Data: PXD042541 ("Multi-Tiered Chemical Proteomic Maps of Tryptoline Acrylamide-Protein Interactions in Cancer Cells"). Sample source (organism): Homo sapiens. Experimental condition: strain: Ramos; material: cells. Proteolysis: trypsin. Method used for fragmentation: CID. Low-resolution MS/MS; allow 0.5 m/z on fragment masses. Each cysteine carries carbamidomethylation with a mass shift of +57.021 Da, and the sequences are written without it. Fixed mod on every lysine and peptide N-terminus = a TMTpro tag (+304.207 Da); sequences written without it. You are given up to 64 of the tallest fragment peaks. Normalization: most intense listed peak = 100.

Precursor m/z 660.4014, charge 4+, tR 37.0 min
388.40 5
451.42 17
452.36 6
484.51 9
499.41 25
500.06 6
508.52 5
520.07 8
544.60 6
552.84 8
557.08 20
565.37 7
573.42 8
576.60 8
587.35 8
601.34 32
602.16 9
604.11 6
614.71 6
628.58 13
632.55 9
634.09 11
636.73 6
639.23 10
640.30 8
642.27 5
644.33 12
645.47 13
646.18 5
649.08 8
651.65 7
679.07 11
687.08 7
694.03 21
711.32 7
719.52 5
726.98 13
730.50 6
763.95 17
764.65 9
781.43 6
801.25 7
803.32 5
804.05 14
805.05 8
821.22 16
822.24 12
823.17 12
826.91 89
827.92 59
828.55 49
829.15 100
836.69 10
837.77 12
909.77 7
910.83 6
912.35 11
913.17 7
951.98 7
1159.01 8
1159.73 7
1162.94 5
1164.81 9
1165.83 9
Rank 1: KTEAYLPDDKNK, probability 0.98
Modified residues: only the fixed ones | Elemental formula: C94[13C]28H200N20[15N]8O34 | Intensity explained: 19% | Bonds covered: 7 of 11 | Neutral mass: 2637.576 Da | Residues whose order the peaks leave open: K1-E3, L6-D8
Interpreted peaks: b5²⁺ or y10³⁺ (601.34) | y3²⁺ (499.41) | y4²⁺ (557.08) | b8²⁺ (763.95) | y1 (451.42) | y9²⁺ (836.69) | b3²⁺ (484.51) | b6-H2O²⁺ (649.08) | b4²⁺ (520.07) | y2 (565.37) | y8²⁺ (801.25) | y1 13C (452.36) | y7²⁺ (719.52)